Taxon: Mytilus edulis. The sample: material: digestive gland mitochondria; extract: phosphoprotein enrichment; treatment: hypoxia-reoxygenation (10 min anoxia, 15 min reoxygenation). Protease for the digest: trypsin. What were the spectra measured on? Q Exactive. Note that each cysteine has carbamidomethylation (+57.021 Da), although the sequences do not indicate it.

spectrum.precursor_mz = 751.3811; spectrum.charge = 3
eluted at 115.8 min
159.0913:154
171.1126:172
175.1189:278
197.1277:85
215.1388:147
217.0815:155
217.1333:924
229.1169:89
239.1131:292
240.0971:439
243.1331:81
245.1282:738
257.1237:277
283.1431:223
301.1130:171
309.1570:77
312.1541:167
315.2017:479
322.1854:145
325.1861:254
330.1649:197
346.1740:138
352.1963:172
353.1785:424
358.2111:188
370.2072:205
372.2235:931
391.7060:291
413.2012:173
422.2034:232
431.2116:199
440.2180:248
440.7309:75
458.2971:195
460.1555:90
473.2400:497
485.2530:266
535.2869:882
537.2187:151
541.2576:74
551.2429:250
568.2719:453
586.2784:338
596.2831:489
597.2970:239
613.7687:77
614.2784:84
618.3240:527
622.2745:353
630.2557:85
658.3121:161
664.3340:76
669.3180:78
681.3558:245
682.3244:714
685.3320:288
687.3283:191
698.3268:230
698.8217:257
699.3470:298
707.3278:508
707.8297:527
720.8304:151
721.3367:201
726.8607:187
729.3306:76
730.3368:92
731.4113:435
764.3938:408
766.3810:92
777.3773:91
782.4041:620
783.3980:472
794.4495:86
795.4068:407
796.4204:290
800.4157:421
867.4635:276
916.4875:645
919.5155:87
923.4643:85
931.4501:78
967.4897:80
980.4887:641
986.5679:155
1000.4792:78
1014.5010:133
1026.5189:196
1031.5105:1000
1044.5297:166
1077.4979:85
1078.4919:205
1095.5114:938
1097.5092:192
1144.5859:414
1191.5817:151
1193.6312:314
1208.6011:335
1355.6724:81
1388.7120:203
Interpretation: QQISEITPFIDGQLM[+15.9949]YGPAK
Confidence: very strong
Elemental formula: C101H158N24O32S | Monoisotopic mass: 2251.1195 Da | Matched intensity: 63% | Bonds covered: 15 of 19 | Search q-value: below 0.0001 | Order not fixed by the main ion series: S4-E5, P18-K20
Peak identities:
mz,ion
197.1277,int. IT-H2O
215.1388,int. IT
217.0815,int. SE
217.1333,int. PF-CO
229.1169,int. ID
239.1131,b2-H2O
240.0971,b2-NH3
243.1331,int. EI
245.1282,int. PF
257.1237,b2
301.1130,int. DGQ
312.1541,int. ISE-H2O
315.2017,y3
330.1649,int. ISE
346.1740,int. TPF
352.1963,b3-H2O
353.1785,b3-NH3
358.2111,int. PFI
370.2072,b3
372.2235,y4
431.2116,int. SEIT
440.2180,b4-NH3
473.2400,int. PFID
535.2869,y5
568.2719,b5-H2O
586.2784,b5
596.2831,y11-NH3++
618.3240,y6-CH4SO
681.3558,b6-H2O
682.3244,y6
726.8607,y13++
731.4113,y7-CH4SO
777.3773,y14++
782.4041,b7-H2O
795.4068,y7
800.4157,b7
916.4875,y9-CH4SO
923.4643,y8
980.4887,y9
1026.5189,b9-H2O
1031.5105,y10-CH4SO
1044.5297,b9
1077.4979,y10-H2O
1078.4919,y10-NH3
1095.5114,y10
1191.5817,y11-NH3
1208.6011,y11
1355.6724,y12
1388.7120,y13-CH4SO